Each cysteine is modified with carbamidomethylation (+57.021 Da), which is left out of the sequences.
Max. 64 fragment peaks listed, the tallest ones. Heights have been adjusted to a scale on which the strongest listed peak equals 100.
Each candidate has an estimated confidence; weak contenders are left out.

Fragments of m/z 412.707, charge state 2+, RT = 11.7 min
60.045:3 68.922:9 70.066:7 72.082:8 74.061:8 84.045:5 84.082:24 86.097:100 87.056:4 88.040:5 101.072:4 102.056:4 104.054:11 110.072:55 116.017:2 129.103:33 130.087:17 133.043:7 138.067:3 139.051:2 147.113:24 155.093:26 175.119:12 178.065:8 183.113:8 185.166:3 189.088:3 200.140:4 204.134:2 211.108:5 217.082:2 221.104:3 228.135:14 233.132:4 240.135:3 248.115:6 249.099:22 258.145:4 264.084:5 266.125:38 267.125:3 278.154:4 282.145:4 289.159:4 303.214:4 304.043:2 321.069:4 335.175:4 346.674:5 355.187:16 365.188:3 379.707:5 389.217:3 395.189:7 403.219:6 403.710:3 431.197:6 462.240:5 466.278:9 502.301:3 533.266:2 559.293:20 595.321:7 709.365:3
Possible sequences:
1. HQPPSMK (confidence 0.99)
Mods: none
Molecular formula: C35H57N11O10S
Share of listed intensity explained: 45%
Bonds covered: 5 of 6
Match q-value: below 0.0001
Protein: Cytochrome P450 2C44 (Cyp2c23, E9Q5K4)
Protein's organism: Mus musculus
Identified fragments: 60.05: imm S | 70.07: imm P | 84.05: imm Q-NH3 | 84.08: imm K-NH3 | 101.07: imm Q | 104.05: imm M | 110.07: imm H | 129.10: y1-H2O | 130.09: y1-NH3 | 147.11: y1 | 248.12: b2-H2O | 249.10: b2-NH3 | 266.13: b2 | 278.15: y2 | 282.15: internal-PPS | 335.18: y6-H2O++ | 365.19: y3 | 462.24: y4 | 559.29: y5

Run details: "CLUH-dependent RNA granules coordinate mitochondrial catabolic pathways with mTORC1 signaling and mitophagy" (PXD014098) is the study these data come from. Taxon: Mus musculus. Digestion enzyme: trypsin. How were the spectra acquired? On Q Exactive, using HCD.